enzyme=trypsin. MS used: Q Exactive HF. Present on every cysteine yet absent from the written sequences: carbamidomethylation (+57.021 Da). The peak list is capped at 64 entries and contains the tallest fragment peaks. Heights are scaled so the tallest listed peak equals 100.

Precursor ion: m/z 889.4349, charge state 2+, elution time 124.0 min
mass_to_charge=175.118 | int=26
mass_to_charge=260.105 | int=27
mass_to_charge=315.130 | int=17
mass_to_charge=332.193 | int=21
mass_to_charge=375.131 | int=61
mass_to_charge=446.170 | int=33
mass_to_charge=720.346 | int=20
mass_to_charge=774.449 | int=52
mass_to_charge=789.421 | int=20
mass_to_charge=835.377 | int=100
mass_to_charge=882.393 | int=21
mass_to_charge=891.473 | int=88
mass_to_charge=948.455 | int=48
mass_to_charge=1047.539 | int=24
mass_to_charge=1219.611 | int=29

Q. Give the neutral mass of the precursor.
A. In daltons, 1776.855, from (m/z − 1.00728) × 2.

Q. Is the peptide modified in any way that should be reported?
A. Yes, deamidation on N10.

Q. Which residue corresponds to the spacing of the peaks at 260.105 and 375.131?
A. Gap: 115.026 | Match: aspartate (D) | Residue mass: 115.027

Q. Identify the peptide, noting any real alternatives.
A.
1) MQDAITAVIN[Deamidated]SSDVQGK (very strong)

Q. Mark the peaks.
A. 332.19 is y3+, 720.35 is y7+, 835.38 is y8+, 948.46 is y9+, 1047.54 is y10+, 1219.61 is y12+, 260.11 is b2+, 375.13 is b3+, 446.17 is b4+, 315.13 is int QDA

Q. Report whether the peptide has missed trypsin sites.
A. Count: 0.

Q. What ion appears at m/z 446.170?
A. The peak at m/z 446.170 comes from b4+, that is, the first 4 residues (MQDA), charge 1+.

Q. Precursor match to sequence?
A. The mass error is -0.6 ppm, as the calculated m/z is 889.4355.

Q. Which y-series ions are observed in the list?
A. y3, y7, y8, y9, y10 and y12.